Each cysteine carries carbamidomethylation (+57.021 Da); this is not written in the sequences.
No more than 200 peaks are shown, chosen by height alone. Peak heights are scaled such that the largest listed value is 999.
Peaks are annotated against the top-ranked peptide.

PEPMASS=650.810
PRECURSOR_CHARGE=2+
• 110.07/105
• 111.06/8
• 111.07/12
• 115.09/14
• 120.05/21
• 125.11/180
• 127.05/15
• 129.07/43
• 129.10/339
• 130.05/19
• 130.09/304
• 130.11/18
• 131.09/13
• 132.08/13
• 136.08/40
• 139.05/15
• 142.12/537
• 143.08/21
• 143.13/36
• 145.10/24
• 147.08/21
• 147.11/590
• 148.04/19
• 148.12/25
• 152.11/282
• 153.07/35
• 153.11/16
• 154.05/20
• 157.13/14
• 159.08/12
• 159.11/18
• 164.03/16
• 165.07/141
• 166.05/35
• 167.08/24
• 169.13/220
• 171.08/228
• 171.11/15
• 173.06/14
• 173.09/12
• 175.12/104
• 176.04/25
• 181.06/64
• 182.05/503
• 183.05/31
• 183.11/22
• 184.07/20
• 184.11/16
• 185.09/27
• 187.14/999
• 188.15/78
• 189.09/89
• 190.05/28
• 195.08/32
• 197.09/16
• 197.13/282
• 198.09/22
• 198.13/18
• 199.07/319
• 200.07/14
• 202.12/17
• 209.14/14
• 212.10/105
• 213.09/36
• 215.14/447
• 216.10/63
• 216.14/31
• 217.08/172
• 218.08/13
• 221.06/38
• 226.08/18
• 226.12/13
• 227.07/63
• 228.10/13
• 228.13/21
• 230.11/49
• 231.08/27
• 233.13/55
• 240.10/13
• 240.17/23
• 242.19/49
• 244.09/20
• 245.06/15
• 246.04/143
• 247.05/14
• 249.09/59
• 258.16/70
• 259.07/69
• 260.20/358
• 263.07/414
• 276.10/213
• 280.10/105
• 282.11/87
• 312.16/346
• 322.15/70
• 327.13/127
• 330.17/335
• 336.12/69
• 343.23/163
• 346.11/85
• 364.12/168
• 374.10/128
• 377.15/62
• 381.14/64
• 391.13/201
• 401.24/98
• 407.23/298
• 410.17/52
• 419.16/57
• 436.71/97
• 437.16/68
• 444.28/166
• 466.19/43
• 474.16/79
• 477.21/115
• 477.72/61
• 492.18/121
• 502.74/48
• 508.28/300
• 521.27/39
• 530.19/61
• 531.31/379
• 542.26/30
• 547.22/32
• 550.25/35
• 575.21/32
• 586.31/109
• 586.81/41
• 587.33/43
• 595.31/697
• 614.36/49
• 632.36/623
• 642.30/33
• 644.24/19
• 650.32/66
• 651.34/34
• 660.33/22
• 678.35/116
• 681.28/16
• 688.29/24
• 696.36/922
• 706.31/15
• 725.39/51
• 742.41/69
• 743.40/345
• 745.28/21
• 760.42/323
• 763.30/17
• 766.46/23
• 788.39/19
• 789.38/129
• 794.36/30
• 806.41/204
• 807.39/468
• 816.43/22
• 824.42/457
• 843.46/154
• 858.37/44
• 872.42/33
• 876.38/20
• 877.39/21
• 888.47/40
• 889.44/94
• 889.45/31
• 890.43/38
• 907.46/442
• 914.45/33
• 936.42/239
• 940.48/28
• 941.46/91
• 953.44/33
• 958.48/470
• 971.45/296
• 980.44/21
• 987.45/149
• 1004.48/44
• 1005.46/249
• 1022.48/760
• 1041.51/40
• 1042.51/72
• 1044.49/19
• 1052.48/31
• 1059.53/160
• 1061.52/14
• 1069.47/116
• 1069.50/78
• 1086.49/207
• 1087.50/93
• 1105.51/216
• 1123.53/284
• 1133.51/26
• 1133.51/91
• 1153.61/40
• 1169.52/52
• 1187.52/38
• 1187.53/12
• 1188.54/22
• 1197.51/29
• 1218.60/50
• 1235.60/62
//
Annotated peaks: 147.11 y1, 260.20 y2, 407.23 y3, 508.28 y4, 595.31 y5, 696.36 y6, 824.42 y7, 971.45 y8, 1086.49 y9, 1187.53 y10, 215.14 b2, 330.17 b3, 706.31 b6, 129.10 y1-H2O, 130.09 y1-NH3, 242.19 y2-H2O, 343.23 y3-CH4SO, 444.28 y4-CH4SO, 531.31 y5-CH4SO, 632.36 y6-CH4SO, 678.35 y6-H2O, 760.42 y7-CH4SO, 806.41 y7-H2O, 807.39 y7-NH3, 907.46 y8-CH4SO, 953.44 y8-H2O, 477.72 y8-NH3^2+, 1022.48 y9-CH4SO, 1123.53 y10-CH4SO, 1169.52 y10-H2O, 197.13 b2-H2O, 312.16 b3-H2O, 688.29 b6-H2O, 876.38 b8-H2O, 187.14 a2, 642.30 parent-NH3^2+, 336.12 internal-STM[Oxidation], 346.11 internal-TDM[Oxidation]-H2O, 364.12 internal-TDM[Oxidation], 377.15 internal-M[Oxidation]QT, 391.13 internal-DM[Oxidation]Q, 492.18 internal-TDM[Oxidation]Q, 130.11 y1-H2O iso1, 131.09 y1-NH3 iso1, 148.12 y1 iso1, 188.15 a2 iso1, 198.13 b2-H2O iso1, 216.14 b2 iso1, 1087.50 y9 iso1
Plausible peptides: {"LTDM[Oxidation]QTSTM[Oxidation]IK": "almost certain, 99%"}
PTMs: oxidation on M4 and oxidation on M9 | Elemental formula: C52H93N13O21S2 | Monoisotopic mass: 1299.6050 Da | Matched intensity: 53% | Cleavages seen: 10 of 10 | Order not fixed by the main ion series: none

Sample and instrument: Organisms in this study: Spodoptera frugiperda and Trichoplusia ni. The sample: strain: Sf21; material: cells; extract: tryptic peptides, high pH reversed-phase prefractionated; method: MaxQuant Andromeda peak list, HCD FTMS. Proteolysis: trypsin. Fragment m/z values are singly charged equivalents where a charge could be assigned, and as recorded otherwise.